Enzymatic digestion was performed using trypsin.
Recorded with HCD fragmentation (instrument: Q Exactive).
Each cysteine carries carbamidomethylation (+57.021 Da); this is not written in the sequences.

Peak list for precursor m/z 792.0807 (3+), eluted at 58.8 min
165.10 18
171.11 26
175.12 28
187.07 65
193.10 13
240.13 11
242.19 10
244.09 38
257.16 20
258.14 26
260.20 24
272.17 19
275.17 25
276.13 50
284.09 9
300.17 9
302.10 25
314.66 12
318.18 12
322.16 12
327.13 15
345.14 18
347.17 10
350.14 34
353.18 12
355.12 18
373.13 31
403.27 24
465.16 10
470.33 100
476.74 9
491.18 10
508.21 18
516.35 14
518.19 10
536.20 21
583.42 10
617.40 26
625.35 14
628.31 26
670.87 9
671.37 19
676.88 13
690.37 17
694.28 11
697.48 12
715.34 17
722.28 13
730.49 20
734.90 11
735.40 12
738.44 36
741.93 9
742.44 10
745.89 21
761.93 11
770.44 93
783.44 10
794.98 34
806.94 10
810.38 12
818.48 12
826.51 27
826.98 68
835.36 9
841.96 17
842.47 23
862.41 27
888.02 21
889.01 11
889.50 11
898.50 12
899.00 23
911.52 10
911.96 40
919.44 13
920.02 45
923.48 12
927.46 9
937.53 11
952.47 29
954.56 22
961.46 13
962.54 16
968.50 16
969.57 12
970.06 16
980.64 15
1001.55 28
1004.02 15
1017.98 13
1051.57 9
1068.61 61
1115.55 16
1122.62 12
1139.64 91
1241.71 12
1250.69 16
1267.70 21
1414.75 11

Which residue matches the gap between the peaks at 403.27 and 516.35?
They sit 113.08 apart, and that matches leucine or isoleucine (L/I) (residue mass 113.08).

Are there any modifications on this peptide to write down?
Yes, namely oxidation on M12.

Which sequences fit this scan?
* ADGEYWLGLQNM[Oxidation]HLLTLKQK (99%)

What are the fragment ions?
mz,ion
275.17,y2
403.27,y3
516.35,y4
617.40,y5
730.49,y6
1241.71,y10
741.93,y12++
770.44,y13++
826.98,y14++
920.02,y15++
1001.55,y16++
187.07,b2
244.09,b3
373.13,b4
536.20,b5
722.28,b6
835.36,b7
257.16,y2-H2O
258.14,y2-NH3
676.88,y11-NH3++
738.44,y13-CH4SO++
761.93,y13-NH3++
794.98,y14-CH4SO++
888.02,y15-CH4SO++
355.12,b4-H2O
518.19,b5-H2O
345.14,a4
508.21,a5
694.28,a6
284.09,internal DGE-H2O
302.10,internal DGE
465.16,internal DGEY